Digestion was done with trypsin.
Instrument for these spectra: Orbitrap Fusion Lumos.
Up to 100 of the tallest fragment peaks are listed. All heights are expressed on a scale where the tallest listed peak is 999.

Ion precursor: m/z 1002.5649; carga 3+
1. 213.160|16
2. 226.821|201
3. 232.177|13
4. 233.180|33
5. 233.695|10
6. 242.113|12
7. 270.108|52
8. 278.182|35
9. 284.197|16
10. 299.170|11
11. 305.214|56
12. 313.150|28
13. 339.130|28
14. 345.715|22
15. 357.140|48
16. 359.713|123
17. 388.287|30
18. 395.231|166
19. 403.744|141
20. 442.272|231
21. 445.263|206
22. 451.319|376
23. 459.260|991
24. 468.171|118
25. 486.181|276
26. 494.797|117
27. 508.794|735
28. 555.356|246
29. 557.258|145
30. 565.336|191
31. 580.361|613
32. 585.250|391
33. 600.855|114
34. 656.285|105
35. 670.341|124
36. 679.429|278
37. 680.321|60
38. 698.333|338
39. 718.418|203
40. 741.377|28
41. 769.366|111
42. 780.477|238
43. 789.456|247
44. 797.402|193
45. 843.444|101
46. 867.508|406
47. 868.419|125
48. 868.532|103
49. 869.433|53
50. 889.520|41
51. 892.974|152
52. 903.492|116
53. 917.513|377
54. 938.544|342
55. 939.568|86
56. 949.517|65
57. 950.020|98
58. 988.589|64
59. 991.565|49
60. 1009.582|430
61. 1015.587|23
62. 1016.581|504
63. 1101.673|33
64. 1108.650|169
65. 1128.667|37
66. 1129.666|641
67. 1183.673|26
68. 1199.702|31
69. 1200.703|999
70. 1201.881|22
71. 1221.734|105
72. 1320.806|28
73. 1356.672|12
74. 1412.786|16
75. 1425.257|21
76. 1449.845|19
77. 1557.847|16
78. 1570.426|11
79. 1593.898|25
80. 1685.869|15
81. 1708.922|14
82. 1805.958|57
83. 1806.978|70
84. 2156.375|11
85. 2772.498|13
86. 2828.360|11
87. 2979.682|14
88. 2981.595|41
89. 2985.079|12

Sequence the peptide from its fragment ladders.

The neutral mass of the precursor (m/z 1002.5649, 3+) is 3004.673 Da.

y ions: C-terminus first, starting mass water plus a proton (19.018):
y1 451.319: +432.301 = K(+304.21)
y2 580.361: +129.042 = E
y3 679.429: +99.068 = V
y4 780.477: +101.048 = T
y5 867.508: +87.031 = S
y6 938.544: +71.036 = A
y7 1009.582: +71.038 = A
y8 1108.650: +99.068 = V
y9 1221.734: +113.084 = L/I
y10 1320.806: +99.072 = V
y11 1449.845: +129.039 = E
y13 1593.898: +144.053 = maybe G + S; order not shown
y14 1708.922: +115.024 = a gap consistent with D
Last y ion to whole peptide (MH+): 1296.76 = a gap, left open

b series read N-terminus first; origin at a proton (1.007):
b1 442.272: +441.265 = H with the terminal +304.21
b2 555.356: +113.084 = L/I
b3 718.418: +163.062 = Y
b4 789.456: +71.038 = A
b5 917.513: +128.057 = Q
b6 1016.581: +99.068 = V
b7 1129.666: +113.085 = L/I
b8 1200.703: +71.037 = A
b10 1412.786: +212.083 = maybe D + P; order not shown
b 1685.869: +273.083 = a gap, left open

Joining the ladders at b 1200.703 and y 1708.922: 97.06 = P

Together the steps give (+304.21)-HLYAQVLAP[115.024 Da][144.053 Da]EVLVAASTVEK(+304.21), with each open stretch written as its mass. Leu and Ile weigh the same, so both are written L.

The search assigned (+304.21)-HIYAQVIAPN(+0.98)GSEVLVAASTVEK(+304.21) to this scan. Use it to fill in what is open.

- N(+0.98): calculated 115.027, observed 115.024
- GS: calculated 144.053, observed 144.053
Calculated mass 3004.673 Da; observed 3004.673 Da.

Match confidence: 99%
Ion assignments:
- y1 +K(+304.21), 451.319
- y2 +E, 580.361
- y3 +V, 679.429
- y4 +T, 780.477
- y5 +S, 867.508
- y6 +A, 938.544
- y7 +A, 1009.582
- y8 +V, 1108.650
- y9 +L, 1221.734
- y10 +V, 1320.806
- y11 +E, 1449.845
- y13 +GS, 1593.898
- y14 +N(+0.98), 1708.922
- y15++ +P, 903.492
- b1 +(+304.21)-H, 442.272
- b2 +I, 555.356
- b2++, 278.182
- b3 +Y, 718.418
- b3++, 359.713
- b4 +A, 789.456
- b4++, 395.231
- b5 +Q, 917.513
- b5++, 459.260
- b6 +V, 1016.581
- b6++, 508.794
- b7 +I, 1129.666
- b7++, 565.336
- b8 +A, 1200.703
- b8++, 600.855
- b10 +PN(+0.98), 1412.786
- b13 +GSE, 1685.869
- b13++, 843.444
- b14++ +V, 892.974
- b15++ +L, 949.517
- y7-H2O, 991.565
- b8-NH3, 1183.673
- a5, 889.520
- a6, 988.589
- a7, 1101.673
- int(VI), 213.160
- int(PN(+0.98)G), 270.108
- int(VIA), 284.197
- int(AQV), 299.170
- int(PN(+0.98)GS), 357.140
- int(PN(+0.98)GSE), 486.181
- int(PN(+0.98)GSEV), 585.250
- intact tag, 305.214
- b15++ M+1, 950.020